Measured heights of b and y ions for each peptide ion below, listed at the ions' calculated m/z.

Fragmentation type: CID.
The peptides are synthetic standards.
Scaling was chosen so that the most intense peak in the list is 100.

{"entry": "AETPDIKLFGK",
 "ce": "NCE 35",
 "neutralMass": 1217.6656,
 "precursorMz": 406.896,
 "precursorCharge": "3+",
 "peak_mz": [147.113, 201.087, 204.134, 296.694, 302.135, 351.203, 353.237, 378.200, 399.187, 410.750, 434.742, 459.276, 464.287, 509.800, 514.214, 536.787, 574.322, 592.382, 627.298, 705.466, 755.393, 820.493, 868.477, 917.545],
 "y": [1, 15, 1, 1, 5, 1, 100, 1, 1, 1, 1, 12, 2, 81, 6, 1, 7, 1, 1, 1, 1, 1, 1, 1],
 "ion": ["y1", "b2", "y2", "y5²⁺", "b3", "y3", "y6²⁺", "b7²⁺", "b4", "y7²⁺", "b8²⁺", "y8²⁺", "y4", "y9²⁺", "b5", "b10²⁺", "y10²⁺", "y5", "b6", "y6", "b7", "y7", "b8", "y8"]}

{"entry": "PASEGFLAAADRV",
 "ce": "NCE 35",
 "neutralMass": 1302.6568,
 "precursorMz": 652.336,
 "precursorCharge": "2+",
 "peak_mz": [256.129, 274.187, 358.208, 385.172, 389.214, 431.743, 442.193, 460.251, 460.253, 531.289, 568.291, 589.262, 593.796, 602.326, 702.346, 715.410, 773.383, 844.420, 862.478, 915.457, 919.500, 1030.484, 1048.542, 1135.574, 1186.585, 1206.611],
 "y": [9, 16, 1, 16, 12, 1, 5, 35, 35, 71, 3, 20, 54, 100, 20, 80, 20, 14, 29, 7, 74, 12, 19, 55, 1, 11],
 "ion": ["b3", "y2", "y7²⁺", "b4", "y3", "y8²⁺", "b5", "y4", "y9²⁺", "y5", "y11²⁺", "b6", "b12²⁺", "y6", "b7", "y7", "b8", "b9", "y8", "b10", "y9", "b11", "y10", "y11", "b12", "y12"]}

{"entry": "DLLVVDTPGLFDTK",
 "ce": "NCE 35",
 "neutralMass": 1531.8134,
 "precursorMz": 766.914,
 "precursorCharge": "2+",
 "peak_mz": [229.118, 248.160, 342.202, 363.187, 441.271, 510.256, 540.339, 546.782, 596.316, 623.340, 652.858, 655.366, 680.361, 709.401, 756.414, 777.414, 853.467, 878.462, 910.488, 993.489, 1023.572, 1092.557, 1170.641, 1191.626, 1285.667, 1304.710, 1386.715],
 "y": [8, 3, 36, 5, 45, 12, 26, 1, 2, 1, 10, 9, 3, 1, 32, 43, 1, 26, 1, 74, 12, 100, 11, 29, 4, 2, 2],
 "ion": ["b2", "y2", "b3", "y3", "b4", "y4", "b5", "y10²⁺", "y11²⁺", "y5", "y12²⁺", "b6", "y6", "y13²⁺", "b7", "y7", "b8", "y8", "b9", "y9", "b10", "y10", "b11", "y11", "b12", "y12", "b13"]}

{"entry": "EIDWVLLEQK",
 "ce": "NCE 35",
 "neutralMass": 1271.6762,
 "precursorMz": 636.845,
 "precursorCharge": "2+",
 "peak_mz": [243.134, 275.171, 358.161, 365.229, 404.214, 458.269, 517.298, 544.240, 572.324, 630.382, 643.309, 729.451, 756.393, 869.477, 915.530, 998.519, 1030.557, 1126.578, 1143.641],
 "y": [6, 11, 4, 1, 48, 5, 76, 8, 1, 100, 4, 72, 22, 27, 14, 7, 33, 4, 1],
 "ion": ["b2", "y2", "b3", "y6²⁺", "y3", "y7²⁺", "y4", "b4", "y9²⁺", "y5", "b5", "y6", "b6", "b7", "y7", "b8", "y8", "b9", "y9"]}

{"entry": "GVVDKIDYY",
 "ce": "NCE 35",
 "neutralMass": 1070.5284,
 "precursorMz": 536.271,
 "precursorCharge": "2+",
 "peak_mz": [157.097, 182.081, 250.147, 256.166, 345.145, 351.179, 364.203, 371.193, 445.735, 458.227, 460.171, 499.287, 507.761, 573.255, 612.372, 701.350, 727.398, 816.377, 890.462, 915.446, 1014.514],
 "y": [6, 38, 1, 13, 32, 1, 1, 5, 38, 87, 7, 6, 1, 5, 14, 10, 36, 53, 100, 86, 1],
 "ion": ["b2", "y1", "b5²⁺", "b3", "y2", "y5²⁺", "b7²⁺", "b4", "b8²⁺", "y7²⁺", "y3", "b5", "y8²⁺", "y4", "b6", "y5", "b7", "y6", "b8", "y7", "y8"]}

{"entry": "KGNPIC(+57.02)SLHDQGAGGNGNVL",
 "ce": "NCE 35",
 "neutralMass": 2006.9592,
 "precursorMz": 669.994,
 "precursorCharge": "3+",
 "peak_mz": [199.113, 231.170, 300.167, 335.671, 345.213, 379.187, 402.235, 435.729, 504.258, 510.303, 516.278, 561.772, 569.765, 573.299, 625.801, 626.307, 630.321, 654.312, 689.830, 701.358, 718.341, 746.852, 749.839, 758.379, 803.873, 806.381, 832.384, 854.907, 870.450, 889.405, 911.929, 938.940, 940.439, 1007.509, 1122.536],
 "y": [1, 1, 1, 1, 1, 1, 1, 1, 1, 1, 1, 1, 1, 1, 1, 100, 1, 1, 3, 1, 1, 1, 1, 1, 3, 2, 2, 1, 2, 29, 1, 15, 4, 1, 1],
 "ion": ["b4²⁺", "y2", "b3", "b6²⁺", "y3", "b7²⁺", "y4", "b8²⁺", "b9²⁺", "b5", "y5", "b10²⁺", "y12²⁺", "y6", "b11²⁺", "y13²⁺", "y7", "b12²⁺", "b13²⁺", "y8", "b14²⁺", "b15²⁺", "y15²⁺", "y9", "b16²⁺", "y16²⁺", "b17²⁺", "y17²⁺", "b8", "b18²⁺", "y18²⁺", "b19²⁺", "y19²⁺", "b9", "b10"]}